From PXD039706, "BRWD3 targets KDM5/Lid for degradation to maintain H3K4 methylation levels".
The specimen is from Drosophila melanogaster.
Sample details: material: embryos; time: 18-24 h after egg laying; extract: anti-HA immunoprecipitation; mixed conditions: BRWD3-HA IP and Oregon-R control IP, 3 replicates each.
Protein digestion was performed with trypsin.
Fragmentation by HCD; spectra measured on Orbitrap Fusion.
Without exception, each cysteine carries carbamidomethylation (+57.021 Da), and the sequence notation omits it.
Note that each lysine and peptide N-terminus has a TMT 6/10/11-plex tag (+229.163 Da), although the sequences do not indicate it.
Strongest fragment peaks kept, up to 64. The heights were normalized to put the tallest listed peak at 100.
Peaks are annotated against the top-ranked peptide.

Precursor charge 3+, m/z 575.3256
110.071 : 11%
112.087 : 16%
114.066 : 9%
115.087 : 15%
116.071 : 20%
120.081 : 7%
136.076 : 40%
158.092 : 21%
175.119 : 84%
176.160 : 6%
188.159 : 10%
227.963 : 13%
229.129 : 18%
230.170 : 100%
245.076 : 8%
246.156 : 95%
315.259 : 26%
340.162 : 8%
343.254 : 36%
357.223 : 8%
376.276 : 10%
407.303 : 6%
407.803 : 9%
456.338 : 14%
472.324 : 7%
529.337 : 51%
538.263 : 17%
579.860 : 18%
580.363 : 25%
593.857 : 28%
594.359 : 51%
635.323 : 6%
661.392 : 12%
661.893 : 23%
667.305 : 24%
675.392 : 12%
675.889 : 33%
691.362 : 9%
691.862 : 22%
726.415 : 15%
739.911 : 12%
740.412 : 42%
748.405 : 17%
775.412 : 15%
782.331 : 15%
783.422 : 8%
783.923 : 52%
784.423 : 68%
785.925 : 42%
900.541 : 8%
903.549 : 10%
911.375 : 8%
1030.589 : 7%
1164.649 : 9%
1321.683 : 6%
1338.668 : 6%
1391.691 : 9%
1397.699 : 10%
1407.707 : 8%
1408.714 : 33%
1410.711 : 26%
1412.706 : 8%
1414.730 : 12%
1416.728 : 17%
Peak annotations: 175.119 y1 +R; 246.156 y2 +A; 538.263 y4 +YE; 667.305 y5 +E; 782.331 y6 +D; 911.375 y7 +E; 691.362 y9 2+ +IK; 343.254 b1 +L; 456.338 b2 +I; 407.303 b3 2+ +K; 529.337 b5 2+ +ED; 593.857 b6 2+ +E; 675.392 b7 2+ +Y; 739.911 b8 2+ +E; 158.092 y1-NH3; 229.129 y2-NH3; 315.259 a1; 112.087 immonium R-NH3; 136.076 immonium Y; 230.170 cleaved tag
Best candidate: LIKEDEYEAR (99%)
Modifications: only the fixed ones
Molecular formula: C71[13C]8H128N16[15N]2O24
Calculated mass: 1722.9558 Da
Matched intensity: 45%
Cleavages seen: 9 of 9